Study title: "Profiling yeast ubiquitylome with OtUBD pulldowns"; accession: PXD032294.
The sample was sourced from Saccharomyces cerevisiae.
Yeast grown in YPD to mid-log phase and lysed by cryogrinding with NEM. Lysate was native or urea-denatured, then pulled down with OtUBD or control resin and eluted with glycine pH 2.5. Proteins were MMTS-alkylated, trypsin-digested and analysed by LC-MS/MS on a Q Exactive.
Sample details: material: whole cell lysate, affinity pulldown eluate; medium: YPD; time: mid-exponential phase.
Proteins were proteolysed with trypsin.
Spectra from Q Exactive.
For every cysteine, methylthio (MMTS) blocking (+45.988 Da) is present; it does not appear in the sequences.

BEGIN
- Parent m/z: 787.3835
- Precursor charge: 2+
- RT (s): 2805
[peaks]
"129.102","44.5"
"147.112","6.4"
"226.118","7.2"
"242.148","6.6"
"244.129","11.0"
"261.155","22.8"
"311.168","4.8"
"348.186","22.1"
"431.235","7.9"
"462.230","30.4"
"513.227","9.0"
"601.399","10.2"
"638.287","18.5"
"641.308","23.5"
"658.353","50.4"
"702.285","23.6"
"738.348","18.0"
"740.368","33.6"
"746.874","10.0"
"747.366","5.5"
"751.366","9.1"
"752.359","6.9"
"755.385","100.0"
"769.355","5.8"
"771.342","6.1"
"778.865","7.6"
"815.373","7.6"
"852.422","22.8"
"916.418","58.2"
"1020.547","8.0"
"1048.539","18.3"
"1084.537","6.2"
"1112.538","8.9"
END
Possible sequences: {"RM[+15.9949]GPEDITPVNSNK": "99%"}
PTMs: oxidation on M2; Precursor error: -2.6 ppm; Explained intensity: 73%; Backbone bonds with an ion: 7 of 13; Source protein: Protein LDB19 (LDB19, Q12502); Protein positions: 612-625; Species: Saccharomyces cerevisiae; Observed mass: 1572.752 Da; Order not shown by the fragments: R1-D6, P9-V10
Ions assigned:
mz,ion
129.102,y1-H2O
147.112,y1
244.129,y2-NH3
261.155,y2
311.168,int. PVN
348.186,y3
462.230,y4
638.287,b6-CH4SO
658.353,y6
702.285,b6
755.385,precursor-CH4SO(2+)
778.865,precursor-NH3(2+)
815.373,b7
852.422,b8-CH4SO
916.418,b8
1048.539,b10-CH4SO
1084.537,a10
1112.538,b10